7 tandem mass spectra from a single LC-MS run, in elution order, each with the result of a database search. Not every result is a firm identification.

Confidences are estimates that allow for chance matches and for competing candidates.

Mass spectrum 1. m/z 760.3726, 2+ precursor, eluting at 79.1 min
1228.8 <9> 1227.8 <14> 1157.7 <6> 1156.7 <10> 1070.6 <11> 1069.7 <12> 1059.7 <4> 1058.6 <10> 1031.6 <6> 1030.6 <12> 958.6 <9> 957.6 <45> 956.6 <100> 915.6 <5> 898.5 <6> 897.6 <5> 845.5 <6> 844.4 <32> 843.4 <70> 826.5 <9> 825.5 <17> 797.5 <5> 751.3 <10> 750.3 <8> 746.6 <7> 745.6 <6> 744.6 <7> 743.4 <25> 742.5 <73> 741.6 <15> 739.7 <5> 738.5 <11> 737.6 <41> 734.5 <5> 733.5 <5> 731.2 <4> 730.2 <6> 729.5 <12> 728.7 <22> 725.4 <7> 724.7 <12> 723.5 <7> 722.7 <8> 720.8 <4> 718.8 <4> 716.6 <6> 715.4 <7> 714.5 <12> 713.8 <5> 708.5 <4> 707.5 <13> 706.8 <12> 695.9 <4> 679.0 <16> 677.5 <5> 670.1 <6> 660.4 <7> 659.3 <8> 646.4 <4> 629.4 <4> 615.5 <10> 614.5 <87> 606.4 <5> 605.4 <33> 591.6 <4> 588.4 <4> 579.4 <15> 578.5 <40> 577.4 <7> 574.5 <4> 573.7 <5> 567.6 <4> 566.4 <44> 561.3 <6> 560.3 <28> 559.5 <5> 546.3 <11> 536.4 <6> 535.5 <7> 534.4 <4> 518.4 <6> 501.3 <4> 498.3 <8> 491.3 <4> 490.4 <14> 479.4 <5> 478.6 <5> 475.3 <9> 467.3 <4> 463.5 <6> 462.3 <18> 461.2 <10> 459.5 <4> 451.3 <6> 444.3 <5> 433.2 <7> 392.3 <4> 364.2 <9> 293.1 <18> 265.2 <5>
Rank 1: YEASILTHDSS(+27.99)IR
How sure: low, 45%
Runners-up: YEASILTHDS(+27.99)SIR (low, 40%)
Fragment annotation (first sequence): b2 (293.1), b3 (364.2), b4-H2O (433.2), b4 (451.3), y4 (490.4), y4 isotope (491.3), b5-H2O (546.3), y5-NH3 (588.4), y5 (605.4), y5 isotope (606.4), y11++ (614.5), b6 (677.5), y12++ (679.0), y6-NH3 (725.4), y6 (742.5), y6 isotope (743.4), y7-H2O (825.5), y7-H2O isotope (826.5), y7 (843.4), y7 isotope (844.4), b8-H2O (897.6), b8 (915.6), y8 (956.6), y8 isotope (957.6), b9 (1030.6), b9 isotope (1031.6), y9 (1069.7), y10 (1156.7), y10 isotope (1157.7), y11 (1227.8), y11 isotope (1228.8)

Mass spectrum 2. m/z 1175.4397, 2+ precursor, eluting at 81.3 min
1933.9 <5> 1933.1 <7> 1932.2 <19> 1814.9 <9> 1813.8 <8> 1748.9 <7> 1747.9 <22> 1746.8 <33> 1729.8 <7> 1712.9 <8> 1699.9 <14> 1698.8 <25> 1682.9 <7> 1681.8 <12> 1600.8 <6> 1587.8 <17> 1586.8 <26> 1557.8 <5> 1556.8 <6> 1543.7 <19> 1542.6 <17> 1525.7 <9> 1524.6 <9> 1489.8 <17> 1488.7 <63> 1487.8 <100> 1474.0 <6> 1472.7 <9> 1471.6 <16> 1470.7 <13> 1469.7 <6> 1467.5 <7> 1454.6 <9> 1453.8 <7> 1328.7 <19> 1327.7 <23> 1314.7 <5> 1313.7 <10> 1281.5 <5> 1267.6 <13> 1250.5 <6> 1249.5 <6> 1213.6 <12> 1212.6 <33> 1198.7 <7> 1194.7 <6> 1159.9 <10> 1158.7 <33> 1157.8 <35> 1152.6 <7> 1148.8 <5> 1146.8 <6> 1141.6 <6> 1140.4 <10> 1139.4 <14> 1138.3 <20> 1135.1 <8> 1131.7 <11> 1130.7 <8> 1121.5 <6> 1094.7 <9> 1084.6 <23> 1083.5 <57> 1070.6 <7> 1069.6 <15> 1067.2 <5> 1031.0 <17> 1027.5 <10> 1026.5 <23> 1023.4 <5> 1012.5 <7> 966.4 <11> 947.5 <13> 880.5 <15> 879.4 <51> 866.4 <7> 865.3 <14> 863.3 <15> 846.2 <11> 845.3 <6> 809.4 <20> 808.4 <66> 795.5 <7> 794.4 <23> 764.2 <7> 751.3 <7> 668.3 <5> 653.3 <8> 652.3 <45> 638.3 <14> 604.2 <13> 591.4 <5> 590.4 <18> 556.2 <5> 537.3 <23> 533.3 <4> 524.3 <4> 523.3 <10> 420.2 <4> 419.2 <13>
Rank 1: C(+57.02)EEGQC(+57.02)VC(+57.02)DEGFAGVDC(+71.04)SEK
How sure: moderate, 70%
Fragment annotation: b3 (419.2), b3 isotope (420.2), y10-H2O++ (533.3), y4 (537.3), b5 (604.2), y5 (652.3), y5 isotope (653.3), y6 (751.3), b6 (764.2), y7 (808.4), y7 isotope (809.4), b7-H2O (845.3), b7-NH3 (846.2), b7 (863.3), y8 (879.4), y8 isotope (880.5), y17++ (966.4), b8 (1023.4), y9 (1026.5), y9 isotope (1027.5), y18++ (1031.0), y10 (1083.5), y10 isotope (1084.6), b9-NH3 (1121.5), b9 (1138.3), b9 isotope (1139.4), y11-H2O (1194.7), y11 (1212.6), y11 isotope (1213.6), b10-H2O (1249.5), b10-NH3 (1250.5), b10 (1267.6), y12 (1327.7), y12 isotope (1328.7), b12-NH3 (1454.6), y13-H2O (1469.7), y13-NH3 (1470.7), b12 (1471.6), b12 isotope (1472.7), y13 (1487.8), y13 isotope (1488.7), b13-H2O (1524.6), b13-H2O isotope (1525.7), b13 (1542.6), b13 isotope (1543.7), y14 (1586.8), y14 isotope (1587.8), b15 (1698.8), b15 isotope (1699.9), y15-NH3 (1729.8), y15 (1746.8), y15 isotope (1747.9), b16 (1813.8), b16 isotope (1814.9)

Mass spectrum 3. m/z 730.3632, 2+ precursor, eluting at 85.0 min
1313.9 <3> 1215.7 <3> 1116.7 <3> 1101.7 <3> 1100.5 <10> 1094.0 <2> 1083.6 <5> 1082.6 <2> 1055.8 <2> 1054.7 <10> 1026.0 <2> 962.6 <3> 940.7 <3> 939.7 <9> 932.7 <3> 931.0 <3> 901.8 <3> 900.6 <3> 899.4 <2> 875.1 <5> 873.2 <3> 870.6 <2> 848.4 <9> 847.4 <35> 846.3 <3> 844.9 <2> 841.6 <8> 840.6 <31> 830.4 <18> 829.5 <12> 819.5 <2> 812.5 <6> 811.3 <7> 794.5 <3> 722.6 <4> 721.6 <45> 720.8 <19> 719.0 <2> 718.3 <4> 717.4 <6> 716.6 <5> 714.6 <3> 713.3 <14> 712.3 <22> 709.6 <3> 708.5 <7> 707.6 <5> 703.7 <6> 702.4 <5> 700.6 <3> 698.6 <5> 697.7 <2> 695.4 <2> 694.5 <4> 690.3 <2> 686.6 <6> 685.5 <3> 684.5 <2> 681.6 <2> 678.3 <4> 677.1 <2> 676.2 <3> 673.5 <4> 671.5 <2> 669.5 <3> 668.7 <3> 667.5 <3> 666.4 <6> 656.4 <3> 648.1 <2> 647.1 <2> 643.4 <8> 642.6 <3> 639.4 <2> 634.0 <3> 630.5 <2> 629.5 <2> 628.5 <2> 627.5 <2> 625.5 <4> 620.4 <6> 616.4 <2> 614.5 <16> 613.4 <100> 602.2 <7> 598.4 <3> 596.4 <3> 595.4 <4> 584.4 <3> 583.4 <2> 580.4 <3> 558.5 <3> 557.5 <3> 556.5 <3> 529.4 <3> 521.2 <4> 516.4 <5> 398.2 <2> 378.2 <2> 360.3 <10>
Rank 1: SSGC(+71.04)DVNLPGVNVK
How sure: moderate, 75%
Fragment annotation: y3 (360.3), a4 (378.2), y5 (516.4), b5 (521.2), y6-H2O (595.4), b6-H2O (602.2), y6 (613.4), y6 isotope (614.5), b6 (620.4), b7-NH3 (717.4), precursor-H2O++ (721.6), b8-H2O (829.5), b8-NH3 (830.4), y8 (840.6), y8 isotope (841.6), b8 (847.4), b8 isotope (848.4), y9 (939.7), y9 isotope (940.7), y10 (1054.7), y10 isotope (1055.8), b11-H2O (1082.6), b11-NH3 (1083.6), b11 (1100.5), b11 isotope (1101.7)

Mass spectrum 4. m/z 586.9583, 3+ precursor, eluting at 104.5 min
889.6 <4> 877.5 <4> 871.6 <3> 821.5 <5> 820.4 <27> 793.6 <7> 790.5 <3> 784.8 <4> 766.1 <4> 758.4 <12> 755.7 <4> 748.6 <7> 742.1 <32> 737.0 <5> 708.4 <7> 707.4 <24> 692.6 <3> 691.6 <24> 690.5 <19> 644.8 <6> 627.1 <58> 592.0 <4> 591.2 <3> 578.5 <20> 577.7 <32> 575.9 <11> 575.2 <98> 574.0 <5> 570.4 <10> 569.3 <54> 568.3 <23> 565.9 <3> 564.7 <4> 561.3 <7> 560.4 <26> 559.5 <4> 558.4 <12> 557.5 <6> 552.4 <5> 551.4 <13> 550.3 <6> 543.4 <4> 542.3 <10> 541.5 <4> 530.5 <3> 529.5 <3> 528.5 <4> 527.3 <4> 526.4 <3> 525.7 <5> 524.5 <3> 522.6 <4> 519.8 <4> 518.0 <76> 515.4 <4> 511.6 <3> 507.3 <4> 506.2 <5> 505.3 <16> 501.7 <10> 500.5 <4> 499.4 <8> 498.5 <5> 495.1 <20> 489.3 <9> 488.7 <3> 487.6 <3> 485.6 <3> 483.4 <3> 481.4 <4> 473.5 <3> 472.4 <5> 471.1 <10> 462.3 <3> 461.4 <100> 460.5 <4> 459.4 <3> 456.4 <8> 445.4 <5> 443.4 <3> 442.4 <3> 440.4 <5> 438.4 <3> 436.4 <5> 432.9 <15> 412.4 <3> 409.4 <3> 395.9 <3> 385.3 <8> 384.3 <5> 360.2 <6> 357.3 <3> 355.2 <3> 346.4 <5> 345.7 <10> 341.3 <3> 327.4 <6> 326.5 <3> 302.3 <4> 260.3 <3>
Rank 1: EFTEAFLGC(+71.04)PAIHPR
How sure: moderate, 75%
Fragment annotation: y9+++ or y6++ (345.7), y7++ (432.9), y8++ (461.4), y13+++ (495.1), y4-NH3 (505.3), y4-NH3 isotope (506.2), y9++ (518.0), b5-H2O (560.4), b5-H2O isotope (561.3), b10-H2O++ or y5-H2O (575.2), y11++ (627.1), y6 (690.5), y12++ (691.6), b6-H2O (707.4), b6-H2O isotope (708.4), y13++ (742.1), b7-H2O (820.4), b7-H2O isotope (821.5)

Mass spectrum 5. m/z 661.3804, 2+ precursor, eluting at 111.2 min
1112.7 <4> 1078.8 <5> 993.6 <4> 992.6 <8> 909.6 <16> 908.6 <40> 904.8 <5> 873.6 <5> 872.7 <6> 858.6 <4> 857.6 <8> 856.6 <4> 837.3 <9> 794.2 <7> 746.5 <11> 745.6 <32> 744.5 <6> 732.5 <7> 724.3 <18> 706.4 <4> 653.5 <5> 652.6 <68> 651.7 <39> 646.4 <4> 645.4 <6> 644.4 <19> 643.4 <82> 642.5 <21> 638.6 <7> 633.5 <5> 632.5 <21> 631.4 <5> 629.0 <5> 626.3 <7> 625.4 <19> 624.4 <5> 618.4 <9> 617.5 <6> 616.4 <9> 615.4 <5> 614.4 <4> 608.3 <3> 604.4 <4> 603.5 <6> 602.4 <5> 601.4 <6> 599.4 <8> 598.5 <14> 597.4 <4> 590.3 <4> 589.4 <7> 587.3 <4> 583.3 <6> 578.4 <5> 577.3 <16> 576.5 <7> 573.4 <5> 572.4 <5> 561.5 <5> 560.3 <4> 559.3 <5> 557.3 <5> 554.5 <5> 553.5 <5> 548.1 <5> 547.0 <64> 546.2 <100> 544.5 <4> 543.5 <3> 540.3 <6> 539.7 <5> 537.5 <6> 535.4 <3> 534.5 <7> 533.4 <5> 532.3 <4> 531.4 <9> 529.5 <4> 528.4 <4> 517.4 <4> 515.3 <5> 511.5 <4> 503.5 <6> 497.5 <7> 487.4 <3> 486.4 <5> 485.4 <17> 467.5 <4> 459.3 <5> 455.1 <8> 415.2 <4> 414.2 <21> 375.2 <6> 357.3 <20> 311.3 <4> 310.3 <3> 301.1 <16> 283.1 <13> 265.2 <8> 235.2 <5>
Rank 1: (+27.99)-QSGLYFIKPLK
How sure: high, 85%
Fragment annotation: b3-H2O (283.1), b3 (301.1), y3 (357.3), b4 (414.2), b4 isotope (415.2), y4 (485.4), y4 isotope (486.4), b5-H2O (559.3), b5 (577.3), b5 isotope (578.4), y5 (598.5), precursor-H2O++ (652.6), b6-H2O (706.4), b6 (724.3), y6 (745.6), y6 isotope (746.5), y7 (908.6), y7 isotope (909.6), y9 (1078.8)

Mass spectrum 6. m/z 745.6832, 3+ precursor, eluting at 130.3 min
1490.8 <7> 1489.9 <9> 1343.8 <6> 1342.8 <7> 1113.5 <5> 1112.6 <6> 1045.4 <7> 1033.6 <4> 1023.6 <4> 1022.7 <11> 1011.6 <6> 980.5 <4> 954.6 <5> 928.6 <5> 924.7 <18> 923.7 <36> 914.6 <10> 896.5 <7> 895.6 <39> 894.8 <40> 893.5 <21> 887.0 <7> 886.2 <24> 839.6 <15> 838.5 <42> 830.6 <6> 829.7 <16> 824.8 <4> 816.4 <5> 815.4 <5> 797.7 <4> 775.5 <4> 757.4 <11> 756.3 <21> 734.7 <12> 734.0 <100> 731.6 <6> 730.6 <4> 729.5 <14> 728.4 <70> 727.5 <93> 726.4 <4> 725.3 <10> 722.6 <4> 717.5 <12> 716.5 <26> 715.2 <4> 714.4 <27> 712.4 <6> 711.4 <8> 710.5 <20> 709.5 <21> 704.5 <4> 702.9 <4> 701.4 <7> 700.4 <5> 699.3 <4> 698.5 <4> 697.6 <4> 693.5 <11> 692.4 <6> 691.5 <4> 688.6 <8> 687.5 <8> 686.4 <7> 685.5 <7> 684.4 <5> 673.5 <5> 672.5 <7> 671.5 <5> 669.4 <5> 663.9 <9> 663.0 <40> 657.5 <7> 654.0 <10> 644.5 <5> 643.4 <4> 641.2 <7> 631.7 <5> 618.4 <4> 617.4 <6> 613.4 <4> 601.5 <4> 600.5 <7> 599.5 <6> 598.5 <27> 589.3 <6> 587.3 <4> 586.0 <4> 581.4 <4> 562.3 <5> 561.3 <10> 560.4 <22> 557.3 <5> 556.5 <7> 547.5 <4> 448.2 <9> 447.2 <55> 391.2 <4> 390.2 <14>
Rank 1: no peptide assigned

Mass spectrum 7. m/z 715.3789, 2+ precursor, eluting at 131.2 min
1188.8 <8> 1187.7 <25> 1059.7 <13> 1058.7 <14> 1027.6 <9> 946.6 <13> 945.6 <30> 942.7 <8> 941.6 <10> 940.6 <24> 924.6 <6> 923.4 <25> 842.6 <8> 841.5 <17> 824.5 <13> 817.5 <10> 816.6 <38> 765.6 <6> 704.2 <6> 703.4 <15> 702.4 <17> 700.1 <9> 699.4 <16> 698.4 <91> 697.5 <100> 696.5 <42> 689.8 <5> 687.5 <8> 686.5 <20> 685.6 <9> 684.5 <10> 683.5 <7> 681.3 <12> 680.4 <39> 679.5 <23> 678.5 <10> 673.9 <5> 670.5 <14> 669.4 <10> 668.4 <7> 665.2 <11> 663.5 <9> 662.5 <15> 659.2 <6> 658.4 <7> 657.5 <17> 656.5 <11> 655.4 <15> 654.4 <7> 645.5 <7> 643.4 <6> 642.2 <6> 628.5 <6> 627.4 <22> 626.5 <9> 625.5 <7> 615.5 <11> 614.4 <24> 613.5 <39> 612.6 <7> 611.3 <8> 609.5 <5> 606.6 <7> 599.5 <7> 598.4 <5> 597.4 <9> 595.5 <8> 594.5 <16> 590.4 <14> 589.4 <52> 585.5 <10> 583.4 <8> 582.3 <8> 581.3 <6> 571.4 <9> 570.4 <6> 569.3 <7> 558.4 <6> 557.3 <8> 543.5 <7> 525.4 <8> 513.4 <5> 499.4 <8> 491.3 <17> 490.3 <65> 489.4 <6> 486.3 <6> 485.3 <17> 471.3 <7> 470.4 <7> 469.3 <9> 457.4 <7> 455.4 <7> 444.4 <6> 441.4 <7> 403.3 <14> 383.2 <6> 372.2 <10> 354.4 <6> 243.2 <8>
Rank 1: LEELENLVSS(+27.99)LR
How sure: moderate, 80%
Fragment annotation: b2 (243.2), b3-H2O (354.4), b3 (372.2), y3 (403.3), a4 (457.4), b4 (485.3), b4 isotope (486.3), y4 (490.3), y4 isotope (491.3), y5-H2O (571.4), y5 (589.4), y5 isotope (590.4), y10++ (594.5), b5 (614.4), b5 isotope (615.5), y6-H2O (684.5), y6 (702.4), y7 (816.6), y7 isotope (817.5), b7-NH3 (824.5), b7 (841.5), b7 isotope (842.6), b8 (940.6), b8 isotope (941.6), y8 (945.6), y8 isotope (946.6), b9 (1027.6), y9 (1058.7), y10 (1187.7), y10 isotope (1188.8)

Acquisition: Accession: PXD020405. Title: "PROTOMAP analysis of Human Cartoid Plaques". Sample: Homo sapiens. Conditions of this sample: material: carotid atherosclerotic plaque tissue; clinical group: carotid atherosclerosis; method: SDS-PAGE in-gel tryptic digest, label-free LC-MS/MS; fraction: gel band 1. Protease: trypsin. MS/MS fragmentation: CID. The fragment scans are low resolution (about ±0.5 m/z).